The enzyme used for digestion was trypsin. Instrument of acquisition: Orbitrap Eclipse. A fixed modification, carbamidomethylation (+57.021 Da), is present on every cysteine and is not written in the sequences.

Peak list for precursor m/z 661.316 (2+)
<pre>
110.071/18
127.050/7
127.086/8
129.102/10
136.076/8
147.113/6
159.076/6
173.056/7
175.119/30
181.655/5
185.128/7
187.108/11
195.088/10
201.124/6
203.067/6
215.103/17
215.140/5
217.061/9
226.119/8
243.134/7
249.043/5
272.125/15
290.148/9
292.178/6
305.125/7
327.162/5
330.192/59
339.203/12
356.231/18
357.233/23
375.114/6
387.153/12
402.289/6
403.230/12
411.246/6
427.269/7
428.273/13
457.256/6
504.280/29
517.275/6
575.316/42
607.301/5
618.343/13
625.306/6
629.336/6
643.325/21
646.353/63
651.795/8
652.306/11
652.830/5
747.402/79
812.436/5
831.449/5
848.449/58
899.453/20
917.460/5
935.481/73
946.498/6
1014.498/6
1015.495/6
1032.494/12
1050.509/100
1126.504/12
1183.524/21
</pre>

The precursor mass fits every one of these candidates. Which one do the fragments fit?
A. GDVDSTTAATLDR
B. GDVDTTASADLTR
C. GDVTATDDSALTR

A - GDVDSTTAATLDR. Ion types: b and y; matched: 14 for A, 8 for B and 4 for C.

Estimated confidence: 99%
Peak identities:
173.06  b2
175.12  y1
187.11  DV-CO internal
203.07  DS internal
215.10  DV internal
215.14  TL internal
272.13  b3
290.15  y2
387.15  b4
403.23  y3
504.28  y4
575.32  y5
646.35  y6
652.31  parent-H2O++
747.40  y7
848.45  y8
935.48  y9
1032.49  b11
1050.51  y10